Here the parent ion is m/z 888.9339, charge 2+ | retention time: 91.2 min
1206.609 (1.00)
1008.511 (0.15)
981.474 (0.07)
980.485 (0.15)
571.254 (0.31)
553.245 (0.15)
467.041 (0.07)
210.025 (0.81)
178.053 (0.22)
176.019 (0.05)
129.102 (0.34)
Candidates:
  IGDVHGGSANGLKHDDGK, 0.60
Observed mass: 1775.853 Da
Ions assigned:
571.254 y5+
1206.609 b13+
129.102 y1-H2O+
553.245 y5-H2O+

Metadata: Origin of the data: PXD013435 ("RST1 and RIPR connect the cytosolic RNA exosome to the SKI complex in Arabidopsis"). The sample derives from Arabidopsis thaliana. Co-immunoprecipitation proteomics in Arabidopsis flower buds to identify partners of the cytosolic RNA exosome. GFP-tagged RST1, RIPR, RRP41, RRP45B/CER7 and RRP45A were used as baits, compared with control IPs (wild type or free GFP with anti-GFP antibodies, and anti-HA IPs). Conditions of this sample: strain: Col-0; material: flower buds. The digestion used trypsin. Source instrument: Q Exactive.